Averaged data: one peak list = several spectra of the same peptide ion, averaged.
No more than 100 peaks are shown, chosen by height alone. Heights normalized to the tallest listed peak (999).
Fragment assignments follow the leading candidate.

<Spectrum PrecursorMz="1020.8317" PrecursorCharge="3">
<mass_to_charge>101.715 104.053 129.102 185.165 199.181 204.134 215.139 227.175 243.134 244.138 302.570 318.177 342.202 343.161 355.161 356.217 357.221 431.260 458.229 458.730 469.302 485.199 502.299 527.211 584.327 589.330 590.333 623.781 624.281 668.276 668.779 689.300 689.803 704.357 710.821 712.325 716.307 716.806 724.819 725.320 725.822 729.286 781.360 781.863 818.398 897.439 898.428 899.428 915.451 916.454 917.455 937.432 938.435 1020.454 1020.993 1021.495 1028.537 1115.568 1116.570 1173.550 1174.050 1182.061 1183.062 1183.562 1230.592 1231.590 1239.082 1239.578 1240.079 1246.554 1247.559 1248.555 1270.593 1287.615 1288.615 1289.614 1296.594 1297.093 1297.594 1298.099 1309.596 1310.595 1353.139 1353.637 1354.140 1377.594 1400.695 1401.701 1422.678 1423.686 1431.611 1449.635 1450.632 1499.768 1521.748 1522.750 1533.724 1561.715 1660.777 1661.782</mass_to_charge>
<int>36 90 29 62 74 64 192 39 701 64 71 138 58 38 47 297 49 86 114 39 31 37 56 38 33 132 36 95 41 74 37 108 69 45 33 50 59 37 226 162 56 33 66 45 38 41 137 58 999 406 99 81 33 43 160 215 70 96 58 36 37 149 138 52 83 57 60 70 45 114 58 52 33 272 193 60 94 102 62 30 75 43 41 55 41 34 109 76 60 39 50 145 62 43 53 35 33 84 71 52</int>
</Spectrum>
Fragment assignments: 204.13 y2; 318.18 y3; 431.26 y4; 502.30 y5; 589.33 y6; 704.36 y7; 818.40 y8; 915.45 y9; 458.23 y9++; 1028.54 y10; 1115.57 y11; 1230.59 y12; 1287.62 y13; 1400.70 y14; 1499.77 y15; 1182.06 y23++; 1239.08 y24++; 1296.59 y25++; 1353.14 y26++; 243.13 b2; 356.22 b3; 469.30 b4; 584.33 b5; 1246.55 b11; 1377.59 b12; 1561.72 b14; 1660.78 b15; 129.10 y1-H2O; 897.44 y9-H2O; 898.43 y9-NH3; 1270.59 y13-NH3; 1173.55 y23-NH3++; 1431.61 b13-NH3; 215.14 a2; 1533.72 a14; 199.18 internal-II-CO; 227.18 internal-II; 342.20 internal-IID; 343.16 internal-IDN; 485.20 internal-PNDSA; 104.05 imm. M; 244.14 b2 13C; 357.22 b3 13C; 458.73 y9++ 13C; 590.33 y6 13C; 899.43 y9-NH3 13C; 916.45 y9 13C; 917.46 y9 13C2; 1116.57 y11 13C; 1174.05 y23-NH3++ 13C; 1231.59 y12 13C; 1239.58 y24++ 13C; 1240.08 y24++ 13C2; 1247.56 b11 13C; 1248.56 b11 13C2; 1288.62 y13 13C; 1289.61 y13 13C2; 1297.09 y25++ 13C; 1297.59 y25++ 13C2; 1298.10 y25++ 13C3; 1353.64 y26++ 13C; 1354.14 y26++ 13C2; 1401.70 y14 13C; 1661.78 b15 13C
Hits:
1. LEIIDNPNDAEMAIVLGDSIPNDSALNGK with a sodium ion in place of a proton (+21.982 Da); the site is not settled (confident)
Species: Escherichia coli

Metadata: The sample under study is from Escherichia coli. MS2 fragmentation method: HCD.